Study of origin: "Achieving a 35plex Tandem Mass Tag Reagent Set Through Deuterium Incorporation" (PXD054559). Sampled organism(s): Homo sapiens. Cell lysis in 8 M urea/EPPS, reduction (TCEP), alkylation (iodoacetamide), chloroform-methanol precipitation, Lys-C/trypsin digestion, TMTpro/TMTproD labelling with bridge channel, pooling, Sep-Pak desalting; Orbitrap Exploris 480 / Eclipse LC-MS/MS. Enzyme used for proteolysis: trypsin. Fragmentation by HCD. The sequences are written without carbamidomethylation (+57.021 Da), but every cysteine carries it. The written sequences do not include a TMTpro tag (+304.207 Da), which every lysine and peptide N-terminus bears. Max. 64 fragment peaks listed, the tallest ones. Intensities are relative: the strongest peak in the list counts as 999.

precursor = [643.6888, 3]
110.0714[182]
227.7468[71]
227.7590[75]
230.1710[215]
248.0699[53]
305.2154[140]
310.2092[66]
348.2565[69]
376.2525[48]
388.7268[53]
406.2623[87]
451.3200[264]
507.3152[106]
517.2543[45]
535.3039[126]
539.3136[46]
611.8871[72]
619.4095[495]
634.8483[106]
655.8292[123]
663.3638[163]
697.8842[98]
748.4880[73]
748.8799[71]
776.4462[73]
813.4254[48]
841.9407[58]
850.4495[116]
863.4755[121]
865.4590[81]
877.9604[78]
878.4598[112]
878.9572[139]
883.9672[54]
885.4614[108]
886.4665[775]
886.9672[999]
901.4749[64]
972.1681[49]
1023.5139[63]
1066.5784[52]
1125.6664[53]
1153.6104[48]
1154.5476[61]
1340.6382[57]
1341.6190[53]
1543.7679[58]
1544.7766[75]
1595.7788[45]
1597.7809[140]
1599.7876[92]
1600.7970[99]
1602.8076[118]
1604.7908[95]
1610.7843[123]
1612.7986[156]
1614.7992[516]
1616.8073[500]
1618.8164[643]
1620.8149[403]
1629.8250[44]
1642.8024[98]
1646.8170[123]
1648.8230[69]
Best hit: TEQLSCMRPAK
P(correct): 0.99
Mods: only the fixed ones; Intensity explained: 22%; Cleavages seen: 9 of 10; Taxon: Homo sapiens; Observed mass: 1928.045 Da; Order taken from the database: P9-A10
Annotated peaks: 305.2154 [cleaved tag]; 310.2092 [y3²⁺]; 406.2623 [b1]; 451.3200 [y1]; 507.3152 [a2]; 535.3039 [b2]; 619.4095 [y3]; 655.8292 [b8²⁺]; 663.3638 [b3]; 697.8842 [y9²⁺]; 776.4462 [b4]; 863.4755 [b5]; 1023.5139 [b6]; 1066.5784 [y6]; 1153.6104 [y7]; 1154.5476 [b7]